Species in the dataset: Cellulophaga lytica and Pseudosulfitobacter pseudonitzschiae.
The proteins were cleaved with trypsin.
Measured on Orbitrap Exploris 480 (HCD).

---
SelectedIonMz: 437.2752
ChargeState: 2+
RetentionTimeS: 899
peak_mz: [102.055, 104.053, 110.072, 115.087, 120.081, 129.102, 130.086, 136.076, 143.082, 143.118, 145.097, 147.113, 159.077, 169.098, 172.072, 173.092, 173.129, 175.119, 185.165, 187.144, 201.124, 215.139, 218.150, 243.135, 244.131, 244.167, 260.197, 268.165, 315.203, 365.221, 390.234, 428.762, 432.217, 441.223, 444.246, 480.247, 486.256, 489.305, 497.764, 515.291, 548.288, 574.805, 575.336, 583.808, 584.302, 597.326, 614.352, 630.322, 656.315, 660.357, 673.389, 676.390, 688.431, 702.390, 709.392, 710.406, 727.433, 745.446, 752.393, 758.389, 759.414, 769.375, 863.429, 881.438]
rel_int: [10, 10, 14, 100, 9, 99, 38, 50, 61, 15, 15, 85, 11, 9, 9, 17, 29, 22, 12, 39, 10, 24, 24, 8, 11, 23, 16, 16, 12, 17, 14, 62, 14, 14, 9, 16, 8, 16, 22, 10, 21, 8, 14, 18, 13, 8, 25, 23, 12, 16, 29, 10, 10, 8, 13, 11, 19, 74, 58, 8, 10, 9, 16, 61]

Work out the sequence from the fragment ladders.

Precursor neutral mass is 872.536 Da (m/z 437.2752, charge state 2+).

y ladder (C-terminus first), start = water + proton (19.018):
y1 147.113: +128.095 = K
y2 260.197: +113.084 = L/I
y? 575.336: +315.139 = a gap, perhaps E + W
y? 688.431: +113.095 = L/I
y? 745.446: +57.015 = G
Beyond the last y ion, up to the whole peptide (MH+): 128.10 = K

b series, N-terminal residue first, counted from a proton (1.007):
b? 515.291: +514.284 = a gap, left open
b? 614.352: +99.061 = V
b? 727.433: +113.081 = L/I
Last b -> MH+ - H2O (whole peptide): 128.10 = K

Given the precursor mass, the b ion at 515.291 and the y ion at 575.336 break bonds that are 216.08 apart: a gap, perhaps C + L/I, or D + T, or E + S

Result: KGL<216.08>VLK, incomplete where a mass is shown. Read L as L or I.

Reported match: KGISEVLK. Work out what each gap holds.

216.08: SE, 216.075 by calculation
The peptide's calculated mass is 872.533 Da.

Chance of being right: 98%
Interpreted peaks: E immonium at 102.055; y1-H2O at 129.102; y1-NH3 at 130.086; y1 at 147.113; b2-NH3 at 169.098; y2 at 260.197; precursor-NH3++ at 428.762; b5 at 515.291; y5 at 575.336; b6-NH3 at 597.326; b6 at 614.352; y6 at 688.431; b7-NH3 at 710.406; b7 at 727.433; y7 at 745.446
Probable co-eluting peptide: NGAWEAPK [z=2] - b2 at 172.072; y2 at 244.167; y3 at 315.203; y4 at 444.246; y5 at 630.322; y7 at 758.389